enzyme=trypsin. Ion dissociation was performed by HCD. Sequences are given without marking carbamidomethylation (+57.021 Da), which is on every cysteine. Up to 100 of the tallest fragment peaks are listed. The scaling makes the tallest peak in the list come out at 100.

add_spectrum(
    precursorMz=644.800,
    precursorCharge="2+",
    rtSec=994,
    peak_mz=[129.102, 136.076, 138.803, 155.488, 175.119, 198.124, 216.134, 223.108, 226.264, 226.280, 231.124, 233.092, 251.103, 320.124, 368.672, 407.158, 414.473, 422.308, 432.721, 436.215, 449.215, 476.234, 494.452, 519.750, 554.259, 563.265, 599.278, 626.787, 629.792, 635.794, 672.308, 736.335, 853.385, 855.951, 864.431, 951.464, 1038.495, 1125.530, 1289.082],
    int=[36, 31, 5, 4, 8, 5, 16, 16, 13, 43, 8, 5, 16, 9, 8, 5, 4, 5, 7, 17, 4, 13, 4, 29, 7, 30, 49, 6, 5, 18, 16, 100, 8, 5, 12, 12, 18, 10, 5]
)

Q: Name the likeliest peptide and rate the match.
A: YSSSKHYSSSR - 0.99

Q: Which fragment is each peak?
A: 175.119 [y1+], 436.215 [y4+], 599.278 [y5+], 736.335 [y6+], 368.672 [y6++], 864.431 [y7+], 432.721 [y7++], 951.464 [y8+], 476.234 [y8++], 1038.495 [y9+], 519.750 [y9++], 1125.530 [y10+], 563.265 [y10++], 251.103 [b2+], 853.385 [b7+], 554.259 [y10-H2O++], 233.092 [b2-H2O+], 320.124 [b3-H2O+], 407.158 [b4-H2O+], 672.308 [b6-H2O+], 223.108 [a2+], 635.794 [p-H2O++], 198.124 [int(SK-H2O)], 216.134 [int(SK)], 136.076 [imm Y]

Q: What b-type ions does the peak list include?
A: b2 and b7.

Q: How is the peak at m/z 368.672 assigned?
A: m/z: 368.672 | Ion: y6++ | Description: the last 6 residues (HYSSSR), charge 2+

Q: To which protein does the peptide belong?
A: Keratin, type I cytoskeletal 10 (KRT10, P13645, Homo sapiens), residues 5 to 15.